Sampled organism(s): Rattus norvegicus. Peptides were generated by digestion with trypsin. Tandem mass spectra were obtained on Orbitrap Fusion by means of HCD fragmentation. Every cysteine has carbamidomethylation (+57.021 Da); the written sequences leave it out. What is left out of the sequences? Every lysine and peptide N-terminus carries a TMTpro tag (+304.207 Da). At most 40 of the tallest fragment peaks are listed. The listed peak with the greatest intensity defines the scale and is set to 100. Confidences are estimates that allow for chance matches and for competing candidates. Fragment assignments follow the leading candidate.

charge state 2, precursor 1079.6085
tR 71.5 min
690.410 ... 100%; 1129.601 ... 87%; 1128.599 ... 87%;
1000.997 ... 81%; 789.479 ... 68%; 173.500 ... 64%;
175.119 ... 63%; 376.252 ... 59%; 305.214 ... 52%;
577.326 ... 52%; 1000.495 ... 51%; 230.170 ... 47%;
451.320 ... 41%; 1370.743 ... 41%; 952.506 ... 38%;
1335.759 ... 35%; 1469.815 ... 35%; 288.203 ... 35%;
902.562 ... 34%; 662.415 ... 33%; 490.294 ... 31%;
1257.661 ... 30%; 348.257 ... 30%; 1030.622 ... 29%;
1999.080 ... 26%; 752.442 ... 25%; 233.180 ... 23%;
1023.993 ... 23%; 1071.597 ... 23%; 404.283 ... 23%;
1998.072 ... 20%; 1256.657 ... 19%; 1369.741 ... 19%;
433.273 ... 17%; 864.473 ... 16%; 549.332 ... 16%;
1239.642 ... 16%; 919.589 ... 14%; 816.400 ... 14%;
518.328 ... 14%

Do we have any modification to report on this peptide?
No, there is none to report.

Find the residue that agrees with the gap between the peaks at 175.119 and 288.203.
Gap: 113.084 | Match: leucine or isoleucine (L/I) | Residue mass: 113.084

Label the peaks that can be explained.
175.12: y1 +R, 288.20: y2 +I, 1128.60: y10, 1256.66: y11 +Q, 1369.74: y12 +L, 376.25: b1 +A, 490.29: b2 +N, 577.33: b3 +S, 690.41: b4 +L, 789.48: b5 +V, 902.56: b6 +L, 1030.62: b7 +Q, 1239.64: y11-NH3, 348.26: a1, 549.33: a3, 662.42: a4, 305.21: cleaved tag, 1129.60: y10 isotope

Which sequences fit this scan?
ANSLVLQPISQSQAEIR - 99%